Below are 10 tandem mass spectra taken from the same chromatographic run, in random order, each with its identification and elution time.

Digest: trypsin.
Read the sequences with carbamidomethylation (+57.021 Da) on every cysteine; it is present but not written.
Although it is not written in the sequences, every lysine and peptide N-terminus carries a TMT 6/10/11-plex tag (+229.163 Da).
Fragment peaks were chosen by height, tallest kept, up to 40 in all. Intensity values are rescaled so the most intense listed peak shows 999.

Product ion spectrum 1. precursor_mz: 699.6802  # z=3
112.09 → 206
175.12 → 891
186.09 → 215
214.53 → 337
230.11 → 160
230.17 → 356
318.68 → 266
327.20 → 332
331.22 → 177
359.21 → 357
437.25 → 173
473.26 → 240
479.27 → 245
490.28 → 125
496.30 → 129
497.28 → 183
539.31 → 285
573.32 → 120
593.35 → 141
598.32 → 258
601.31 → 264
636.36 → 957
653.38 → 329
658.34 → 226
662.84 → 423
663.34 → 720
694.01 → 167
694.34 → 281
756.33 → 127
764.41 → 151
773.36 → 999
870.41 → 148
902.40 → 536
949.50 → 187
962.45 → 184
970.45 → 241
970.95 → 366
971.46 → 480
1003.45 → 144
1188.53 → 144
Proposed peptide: ENQGDETQGQQPPQRR (confidence 0.99)
Peak identities: 112.09 = imm. R-NH3; 175.12 = y1; 186.09 = internal QG; 230.11 = internal TQ; 230.17 = whole tag; 318.68 = y5-NH3++; 327.20 = y5++; 331.22 = y2; 359.21 = b1; 473.26 = b2; 479.27 = internal PPQR; 539.31 = y4-NH3; 573.32 = a3; 598.32 = y10++; 601.31 = b3; 636.36 = y5-NH3; 653.38 = y5; 658.34 = b4; 662.84 = y11++; 694.01 = precursor-NH3+++; 694.34 = precursor-NH3+++ 13C; 756.33 = b5-NH3; 764.41 = y6-NH3; 773.36 = b5; 902.40 = b6; 949.50 = y8-NH3; 1003.45 = b7; 1188.53 = b9
Recorded at 19.9 min

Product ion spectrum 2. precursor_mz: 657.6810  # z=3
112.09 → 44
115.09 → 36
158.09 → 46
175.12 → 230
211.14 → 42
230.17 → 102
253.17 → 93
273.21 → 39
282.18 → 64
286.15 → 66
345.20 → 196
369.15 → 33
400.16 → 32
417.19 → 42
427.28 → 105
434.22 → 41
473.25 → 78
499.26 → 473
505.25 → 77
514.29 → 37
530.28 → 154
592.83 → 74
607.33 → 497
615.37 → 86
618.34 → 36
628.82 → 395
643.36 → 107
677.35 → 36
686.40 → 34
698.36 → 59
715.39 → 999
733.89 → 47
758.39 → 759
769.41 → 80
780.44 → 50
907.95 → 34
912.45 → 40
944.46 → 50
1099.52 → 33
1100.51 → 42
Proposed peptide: DQGIDLRNDPLAMQR (confidence 0.99)
Peak identities: 112.09 = imm. R-NH3; 158.09 = y1-NH3; 175.12 = y1; 211.14 = internal PL; 230.17 = whole tag; 282.18 = internal PLA; 286.15 = y2-NH3; 345.20 = b1; 417.19 = y3-NH3; 434.22 = y3; 473.25 = b2; 499.26 = internal DLRN; 505.25 = y4; 514.29 = b7++; 530.28 = b3; 607.33 = y10++; 615.37 = a4; 618.34 = y5; 628.82 = b9++; 643.36 = b4; 677.35 = b10++; 698.36 = y6-NH3; 715.39 = y6; 733.89 = b11++; 758.39 = b5; 769.41 = b12++; 944.46 = y8
Recorded at 46.6 min

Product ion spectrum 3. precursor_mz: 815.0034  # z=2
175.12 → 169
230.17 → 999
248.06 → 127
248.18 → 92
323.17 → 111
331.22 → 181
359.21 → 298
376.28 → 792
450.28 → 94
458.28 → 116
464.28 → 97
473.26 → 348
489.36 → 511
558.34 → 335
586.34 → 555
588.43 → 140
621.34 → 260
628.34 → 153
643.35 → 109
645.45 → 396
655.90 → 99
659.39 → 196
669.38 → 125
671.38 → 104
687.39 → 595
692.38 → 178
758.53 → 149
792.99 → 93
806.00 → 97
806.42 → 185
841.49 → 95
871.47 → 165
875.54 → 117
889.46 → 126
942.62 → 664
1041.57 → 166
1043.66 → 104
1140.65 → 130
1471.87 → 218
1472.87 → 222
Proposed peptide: EGGLTPSLGVLK (confidence 0.99)
Peak identities: 230.17 = whole tag; 331.22 = a1; 359.21 = b1; 376.28 = y1; 473.26 = b3; 489.36 = y2; 558.34 = a4; 586.34 = b4; 588.43 = y3; 645.45 = y4; 659.39 = a5; 669.38 = b5-H2O; 687.39 = b5; 758.53 = y5; 806.00 = precursor-H2O++; 871.47 = b7; 942.62 = y7; 1041.57 = b9; 1043.66 = y8; 1140.65 = b10
Recorded at 55.7 min

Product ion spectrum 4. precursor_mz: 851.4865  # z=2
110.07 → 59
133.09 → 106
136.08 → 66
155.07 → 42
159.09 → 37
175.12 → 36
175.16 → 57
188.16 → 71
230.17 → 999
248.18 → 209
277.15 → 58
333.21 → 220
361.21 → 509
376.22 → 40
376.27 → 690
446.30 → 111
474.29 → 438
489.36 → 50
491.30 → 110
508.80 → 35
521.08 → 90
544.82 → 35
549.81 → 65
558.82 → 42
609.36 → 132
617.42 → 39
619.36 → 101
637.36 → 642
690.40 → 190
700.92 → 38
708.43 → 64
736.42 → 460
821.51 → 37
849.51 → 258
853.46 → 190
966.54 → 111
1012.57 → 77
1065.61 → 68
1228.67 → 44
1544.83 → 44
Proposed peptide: MLYVIYAQDK (confidence 0.99)
Peak identities: 136.08 = imm. Y; 230.17 = whole tag; 277.15 = internal LY; 333.21 = a1; 361.21 = b1; 376.22 = internal LYV; 376.27 = y1; 446.30 = a2; 474.29 = b2; 491.30 = y2; 609.36 = a3; 619.36 = y3; 637.36 = b3; 690.40 = y4; 708.43 = a4; 736.42 = b4; 821.51 = a5; 849.51 = b5; 853.46 = y5; 966.54 = y6; 1012.57 = b6; 1065.61 = y7; 1228.67 = y8
Recorded at 62.4 min

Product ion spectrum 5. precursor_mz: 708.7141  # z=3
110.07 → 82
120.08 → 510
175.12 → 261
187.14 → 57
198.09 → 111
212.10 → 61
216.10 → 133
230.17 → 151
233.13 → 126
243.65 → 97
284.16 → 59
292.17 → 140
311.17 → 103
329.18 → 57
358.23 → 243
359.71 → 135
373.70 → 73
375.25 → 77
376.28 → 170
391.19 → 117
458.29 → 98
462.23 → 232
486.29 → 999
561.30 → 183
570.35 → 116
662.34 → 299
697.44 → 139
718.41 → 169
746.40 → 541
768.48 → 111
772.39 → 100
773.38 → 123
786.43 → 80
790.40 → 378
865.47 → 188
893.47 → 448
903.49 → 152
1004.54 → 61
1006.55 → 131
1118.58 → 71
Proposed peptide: QQPYFLNTLQTVASER (confidence 0.99)
Peak identities: 120.08 = imm. F; 175.12 = y1; 198.09 = internal NT-H2O; 216.10 = internal NT; 230.17 = whole tag; 311.17 = internal LNT-H2O; 329.18 = internal LNT; 358.23 = b1; 391.19 = y3; 458.29 = a2; 462.23 = y4; 486.29 = b2; 561.30 = y5; 662.34 = y6; 718.41 = a4; 746.40 = b4; 772.39 = y7-H2O; 773.38 = y7-NH3; 790.40 = y7; 865.47 = a5; 893.47 = b5; 903.49 = y8; 1004.54 = y9; 1006.55 = b6; 1118.58 = y10
Probably mixed in: GSLPIALDEVITDGHK, charge 3, m/z 708.41; its peaks: 376.28 = y1; 570.35 = y3; 697.44 = b5; 768.48 = b6; 786.43 = y5
Recorded at 62.4 min

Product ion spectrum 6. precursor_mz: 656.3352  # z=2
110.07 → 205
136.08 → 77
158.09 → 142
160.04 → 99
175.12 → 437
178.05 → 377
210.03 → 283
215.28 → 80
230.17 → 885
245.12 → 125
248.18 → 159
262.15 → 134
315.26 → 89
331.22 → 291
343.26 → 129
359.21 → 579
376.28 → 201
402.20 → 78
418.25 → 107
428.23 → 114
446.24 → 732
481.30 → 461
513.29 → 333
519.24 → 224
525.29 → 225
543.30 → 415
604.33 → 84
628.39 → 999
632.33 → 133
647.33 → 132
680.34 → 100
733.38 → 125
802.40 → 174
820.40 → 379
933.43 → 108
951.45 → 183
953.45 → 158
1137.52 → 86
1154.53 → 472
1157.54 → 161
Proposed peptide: ECITSMVSR (confidence 0.99)
Peak identities: 158.09 = y1-NH3; 175.12 = y1; 230.17 = whole tag; 245.12 = y2-NH3; 262.15 = y2; 331.22 = a1; 359.21 = b1; 519.24 = b2; 604.33 = a3; 632.33 = b3; 647.33 = precursor-H2O++; 680.34 = y6; 733.38 = b4; 802.40 = b5-H2O; 820.40 = b5; 933.43 = b6-H2O; 951.45 = b6; 953.45 = y8
Recorded at 42.5 min

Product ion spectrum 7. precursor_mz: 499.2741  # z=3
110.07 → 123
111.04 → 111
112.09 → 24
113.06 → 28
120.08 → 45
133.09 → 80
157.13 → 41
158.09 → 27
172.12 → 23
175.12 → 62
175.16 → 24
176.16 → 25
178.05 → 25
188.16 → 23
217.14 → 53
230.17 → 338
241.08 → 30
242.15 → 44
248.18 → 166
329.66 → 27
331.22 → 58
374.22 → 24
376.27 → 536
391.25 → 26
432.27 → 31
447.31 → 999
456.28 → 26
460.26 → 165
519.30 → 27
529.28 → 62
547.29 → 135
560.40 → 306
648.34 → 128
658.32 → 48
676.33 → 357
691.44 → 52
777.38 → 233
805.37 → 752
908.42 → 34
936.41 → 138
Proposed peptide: TESEEMLAK (confidence 0.99)
Peak identities: 230.17 = whole tag; 331.22 = b1; 376.27 = y1; 432.27 = a2; 447.31 = y2; 460.26 = b2; 519.30 = a3; 529.28 = b3-H2O; 547.29 = b3; 560.40 = y3; 648.34 = a4; 658.32 = b4-H2O; 676.33 = b4; 691.44 = y4; 777.38 = a5; 805.37 = b5; 908.42 = a6; 936.41 = b6
Recorded at 41.4 min

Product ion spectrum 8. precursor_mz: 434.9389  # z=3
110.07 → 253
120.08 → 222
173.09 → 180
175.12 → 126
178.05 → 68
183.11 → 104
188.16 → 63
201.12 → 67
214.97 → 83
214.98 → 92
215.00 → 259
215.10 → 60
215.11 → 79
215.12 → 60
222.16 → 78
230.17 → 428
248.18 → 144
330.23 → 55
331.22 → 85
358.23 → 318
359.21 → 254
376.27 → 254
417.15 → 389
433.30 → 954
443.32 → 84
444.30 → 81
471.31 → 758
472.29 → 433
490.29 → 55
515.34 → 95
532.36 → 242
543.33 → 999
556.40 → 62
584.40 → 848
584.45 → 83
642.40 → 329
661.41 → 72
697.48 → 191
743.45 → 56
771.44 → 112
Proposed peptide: ELAVEVGK (confidence 0.99)
Peak identities: 230.17 = whole tag; 331.22 = a1; 359.21 = b1; 376.27 = y1; 433.30 = y2; 444.30 = a2; 472.29 = b2; 515.34 = a3; 532.36 = y3; 543.33 = b3; 642.40 = b4; 661.41 = y4; 743.45 = y5-NH3; 771.44 = b5
Recorded at 46.1 min

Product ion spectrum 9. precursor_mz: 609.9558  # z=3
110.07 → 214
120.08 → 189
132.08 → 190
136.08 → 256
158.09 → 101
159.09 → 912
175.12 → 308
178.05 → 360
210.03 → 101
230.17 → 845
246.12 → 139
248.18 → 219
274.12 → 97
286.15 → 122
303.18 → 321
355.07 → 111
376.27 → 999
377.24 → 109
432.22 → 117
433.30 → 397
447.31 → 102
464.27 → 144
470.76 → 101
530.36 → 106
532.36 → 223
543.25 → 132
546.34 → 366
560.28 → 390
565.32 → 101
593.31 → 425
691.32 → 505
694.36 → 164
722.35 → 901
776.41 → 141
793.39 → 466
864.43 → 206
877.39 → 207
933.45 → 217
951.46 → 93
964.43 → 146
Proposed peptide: FSEEAASWMQEQR (confidence 0.99)
Peak identities: 120.08 = imm. F; 158.09 = y1-NH3; 159.09 = imm. W; 175.12 = y1; 230.17 = whole tag; 246.12 = internal SW-CO; 274.12 = internal SW; 286.15 = y2-NH3; 303.18 = y2; 377.24 = b1; 432.22 = y3; 464.27 = b2; 543.25 = y4-NH3; 560.28 = y4; 565.32 = a3; 593.31 = b3; 691.32 = y5; 694.36 = a4; 722.35 = b4; 793.39 = b5; 864.43 = b6; 877.39 = y6; 933.45 = b7-H2O; 951.46 = b7; 964.43 = y7
Recorded at 55.3 min

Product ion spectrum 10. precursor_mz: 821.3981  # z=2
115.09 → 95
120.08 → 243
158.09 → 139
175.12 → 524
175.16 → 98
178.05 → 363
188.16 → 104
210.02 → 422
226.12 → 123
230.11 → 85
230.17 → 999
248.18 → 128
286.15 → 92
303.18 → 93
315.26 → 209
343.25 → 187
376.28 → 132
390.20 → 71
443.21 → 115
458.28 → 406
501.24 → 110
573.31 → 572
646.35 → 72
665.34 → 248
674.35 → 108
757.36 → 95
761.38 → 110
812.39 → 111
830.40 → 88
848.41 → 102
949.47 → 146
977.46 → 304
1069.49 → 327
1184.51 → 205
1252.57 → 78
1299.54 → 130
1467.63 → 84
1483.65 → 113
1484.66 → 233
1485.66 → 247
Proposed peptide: LDDTSSEFNTQR (confidence 0.99)
Peak identities: 120.08 = imm. F; 158.09 = y1-NH3; 175.12 = y1; 230.11 = internal TQ; 230.17 = whole tag; 286.15 = y2-NH3; 303.18 = y2; 315.26 = a1; 343.25 = b1; 458.28 = b2; 501.24 = y4-NH3; 573.31 = b3; 665.34 = y5; 674.35 = b4; 761.38 = b5; 812.39 = precursor-H2O++; 830.40 = b6-H2O; 848.41 = b6; 949.47 = a7; 977.46 = b7; 1069.49 = y9; 1184.51 = y10; 1299.54 = y11
Recorded at 40.0 min